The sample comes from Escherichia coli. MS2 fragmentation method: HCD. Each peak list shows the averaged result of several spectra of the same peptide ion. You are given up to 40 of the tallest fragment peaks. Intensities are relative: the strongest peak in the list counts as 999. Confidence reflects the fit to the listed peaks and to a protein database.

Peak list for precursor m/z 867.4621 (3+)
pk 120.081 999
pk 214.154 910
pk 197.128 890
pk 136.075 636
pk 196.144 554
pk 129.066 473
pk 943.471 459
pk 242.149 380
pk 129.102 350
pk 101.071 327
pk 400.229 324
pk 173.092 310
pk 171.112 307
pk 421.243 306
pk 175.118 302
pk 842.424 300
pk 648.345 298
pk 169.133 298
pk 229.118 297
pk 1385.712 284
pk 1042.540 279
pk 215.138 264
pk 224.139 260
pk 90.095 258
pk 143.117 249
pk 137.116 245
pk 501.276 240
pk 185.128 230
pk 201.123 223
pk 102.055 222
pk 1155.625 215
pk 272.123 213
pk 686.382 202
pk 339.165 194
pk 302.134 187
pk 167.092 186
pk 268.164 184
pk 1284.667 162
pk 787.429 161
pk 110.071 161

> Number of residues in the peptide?
It contains 22 residues.

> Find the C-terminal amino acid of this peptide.
It is arginine (R).

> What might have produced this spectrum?
QILTAEAVEFLTELVTH[Carbamidomethyl]FTPQR
Reliability: confident, 99%

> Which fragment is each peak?
a1 101.071
imm. E 102.055
imm. H 110.071
imm. F 120.081
int AV-CO 143.117
int AV 171.112
int TA 173.092
y1 175.118
int LT-H2O 197.128
int VT 201.123
a2 214.154
int LT 215.138
b2-H2O 224.139
int VE 229.118
b2 242.149
int AEA 272.123
int TAE 302.134
y3 400.229
y4 501.276
y5 648.345
y6 842.424
y7 943.471
y8 1042.540
y9 1155.625
y10 1284.667
y11 1385.712

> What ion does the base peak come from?
m/z 120.081: imm. F, the immonium ion of phenylalanine.

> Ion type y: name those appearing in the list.
y1, y3, y4, y5, y6, y7, y8, y9, y10 and y11.

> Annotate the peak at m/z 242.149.
That's b2 at m/z 242.149, in other words the first 2 residues (QI), charge 1+.

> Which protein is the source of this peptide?
Malate synthase A (aceB, P08997), residues 23 to 44.